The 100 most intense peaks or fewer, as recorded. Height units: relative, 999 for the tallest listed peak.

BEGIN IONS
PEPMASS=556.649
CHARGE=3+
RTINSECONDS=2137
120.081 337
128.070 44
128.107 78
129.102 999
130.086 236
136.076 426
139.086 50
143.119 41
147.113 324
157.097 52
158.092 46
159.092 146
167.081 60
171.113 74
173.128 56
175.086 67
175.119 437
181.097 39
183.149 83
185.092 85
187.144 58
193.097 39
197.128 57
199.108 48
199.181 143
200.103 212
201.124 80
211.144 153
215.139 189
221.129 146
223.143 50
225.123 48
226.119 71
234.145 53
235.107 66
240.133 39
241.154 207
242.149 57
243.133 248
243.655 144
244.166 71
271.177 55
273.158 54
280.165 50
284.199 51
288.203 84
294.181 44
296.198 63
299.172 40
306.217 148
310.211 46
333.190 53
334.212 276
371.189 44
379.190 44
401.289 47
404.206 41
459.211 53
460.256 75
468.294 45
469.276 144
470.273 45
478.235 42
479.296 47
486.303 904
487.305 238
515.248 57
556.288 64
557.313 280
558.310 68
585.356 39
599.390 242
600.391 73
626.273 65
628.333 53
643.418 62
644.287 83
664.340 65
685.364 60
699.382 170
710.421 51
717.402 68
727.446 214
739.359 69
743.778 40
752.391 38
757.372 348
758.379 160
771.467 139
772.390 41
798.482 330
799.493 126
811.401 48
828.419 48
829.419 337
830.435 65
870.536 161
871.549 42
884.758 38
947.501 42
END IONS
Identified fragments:
158.092  y1-NH3
175.119  y1
243.655  y4(2+)
271.177  a3
288.203  y2
299.172  b3
379.190  b7(2+)
459.211  int TDEL
468.294  y4-H2O
469.276  y4-NH3
486.303  y4
487.305  y4 iso1
515.248  b5
599.390  y5
600.391  y5 iso1
626.273  b6-H2O
644.287  b6
710.421  y6-NH3
727.446  y6
739.359  b7-H2O
757.372  b7
758.379  b7 iso1
798.482  y7
Candidates:
  [+26.0157]-SGKTDELIAQIPTLR: fairly high, 85%
PTMs: an acetaldehyde adduct on the N-terminus
Monoisotopic mass: 1666.9254 Da
Share of listed intensity explained: 32%
Bond coverage: 10 of 14
Source protein: AMP deaminase (AMD1, P15274)
Taxon: Saccharomyces cerevisiae
Precursor neutral mass: 1666.925 Da

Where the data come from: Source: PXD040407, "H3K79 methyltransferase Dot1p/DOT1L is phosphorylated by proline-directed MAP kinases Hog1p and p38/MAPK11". Derived from Saccharomyces cerevisiae. Conditions of this sample: material: purified Dot1p protein (gel band). Proteins were subjected to digestion with trypsin. The instrument in this experiment was Q Exactive HF.